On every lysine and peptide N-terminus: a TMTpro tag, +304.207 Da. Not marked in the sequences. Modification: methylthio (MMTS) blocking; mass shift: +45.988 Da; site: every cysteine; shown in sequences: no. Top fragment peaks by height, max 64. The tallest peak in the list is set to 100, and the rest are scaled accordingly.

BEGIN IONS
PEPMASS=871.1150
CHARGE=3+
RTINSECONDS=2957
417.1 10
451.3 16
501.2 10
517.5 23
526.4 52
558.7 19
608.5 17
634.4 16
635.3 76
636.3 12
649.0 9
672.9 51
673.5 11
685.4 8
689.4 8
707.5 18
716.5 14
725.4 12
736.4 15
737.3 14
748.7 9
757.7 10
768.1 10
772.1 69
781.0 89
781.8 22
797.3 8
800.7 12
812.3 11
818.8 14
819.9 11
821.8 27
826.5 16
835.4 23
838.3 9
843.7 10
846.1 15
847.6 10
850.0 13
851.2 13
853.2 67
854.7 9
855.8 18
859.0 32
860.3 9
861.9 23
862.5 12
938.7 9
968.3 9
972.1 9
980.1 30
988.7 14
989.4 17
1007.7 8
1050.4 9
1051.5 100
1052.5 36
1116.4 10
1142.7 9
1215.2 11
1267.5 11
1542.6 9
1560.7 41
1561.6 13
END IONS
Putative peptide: TMIVHDDVESEPAM(+15.99)TPSK (0.99)
Molecular formula: C99[13C]14H185N23[15N]4O38S2
Calculated monoisotopic mass: 2610.3166 Da
Precursor mass error: +2.5 ppm
Explained intensity: 57%
Backbone bonds with an ion: 9 of 17
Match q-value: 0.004
From protein: Mitogen-activated protein kinase kinase kinase kinase 4 (MAP4K4, O95819)
Position in protein: 814-831
Annotation:
451.3  y1
635.3  y3
736.4  y4
1051.5  y7
526.4  y7^2+
1267.5  y9
634.4  y9^2+
748.7  y11^2+
501.2  b6^2+
1116.4  b7
558.7  b7^2+
608.5  b8^2+
672.9  b9^2+
716.5  b10^2+
1560.7  b11
781.0  b11^2+
938.7  b14^2+
989.4  b15^2+
707.5  b10-H2O^2+
772.1  b11-H2O^2+
980.1  b15-H2O^2+
636.3  y3 iso1
1052.5  y7 iso1
1561.6  b11 iso1

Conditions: The sample material stems from Homo sapiens. Experimental condition: strain: neuroblastoma cell line expressing inducible ALK-BirA*; material: cells; extract: streptavidin pull-down of biotinylated proteins. Protease used: trypsin. Instrument: Orbitrap Fusion Lumos; fragmentation: CID. The fragment scans are low resolution (about ±0.5 m/z).